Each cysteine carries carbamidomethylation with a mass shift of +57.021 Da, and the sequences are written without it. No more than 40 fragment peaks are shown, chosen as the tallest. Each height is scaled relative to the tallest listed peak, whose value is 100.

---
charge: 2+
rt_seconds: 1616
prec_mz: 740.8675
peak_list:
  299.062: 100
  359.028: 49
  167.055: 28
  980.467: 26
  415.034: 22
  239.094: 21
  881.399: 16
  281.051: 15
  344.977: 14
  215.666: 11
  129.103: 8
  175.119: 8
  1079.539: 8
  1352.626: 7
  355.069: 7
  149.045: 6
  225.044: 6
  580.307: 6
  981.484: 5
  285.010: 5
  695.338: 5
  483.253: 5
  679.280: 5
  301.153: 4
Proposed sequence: KGDTVVADDEYIR
Reliability: 0.99
Mods: none | Calculated monoisotopic mass: 1479.7205 Da | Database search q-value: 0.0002 | Precursor neutral mass: 1479.720 Da | Stretches of unproven order: G2-D3, A7-D8, E10-I12
Explained peaks: 175.119 y1+, 301.153 b3+, 483.253 b5-H2O+, 580.307 y4+, 695.338 y5+, 881.399 y7+, 980.467 y8+, 1079.539 y9+, 1352.626 y12+

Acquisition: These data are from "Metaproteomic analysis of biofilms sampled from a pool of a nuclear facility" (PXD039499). Digestion was done with trypsin. Spectrometer: Q Exactive HF.